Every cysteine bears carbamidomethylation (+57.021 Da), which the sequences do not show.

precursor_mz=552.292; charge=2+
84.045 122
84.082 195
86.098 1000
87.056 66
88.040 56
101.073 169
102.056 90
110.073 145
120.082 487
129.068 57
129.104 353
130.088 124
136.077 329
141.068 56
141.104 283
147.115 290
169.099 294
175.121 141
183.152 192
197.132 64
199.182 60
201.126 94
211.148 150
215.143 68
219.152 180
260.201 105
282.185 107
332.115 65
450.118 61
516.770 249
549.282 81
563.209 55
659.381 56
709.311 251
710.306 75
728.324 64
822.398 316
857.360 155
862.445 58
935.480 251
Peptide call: APLICCEIK [99%]
Calculated mass: 1102.5515 Da
Share of listed intensity explained: 64%
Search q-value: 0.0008
From protein: Long-chain-fatty-acid--CoA ligase 4 (ACSL4, O60488)
Residues the ladder does not order: C6-E7
Fragment annotation: 86.098 Imm-L/I, 129.104 y1-H2O, 822.398 y6, 169.099 b2, 147.115 y1, 141.104 a2, 935.480 y7, 709.311 y5, 516.770 y8^2, 84.082 Imm-K-NH3, 183.152 PL-CO internal, 211.148 PL internal, 130.088 y1-NH3, 84.045 Imm-E-H2O, 282.185 b3, 260.201 y2, 102.056 Imm-E, 549.282 y4, 450.118 CCE internal

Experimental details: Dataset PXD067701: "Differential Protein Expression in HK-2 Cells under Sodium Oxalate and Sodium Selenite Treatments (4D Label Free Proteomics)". The sample material stems from Homo sapiens. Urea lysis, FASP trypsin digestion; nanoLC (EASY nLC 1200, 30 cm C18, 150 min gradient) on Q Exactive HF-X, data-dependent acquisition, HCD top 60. Conditions of this sample: strain: HK-2; material: cells; treatment: sodium oxalate. Digested with trypsin. The method of fragmentation was HCD.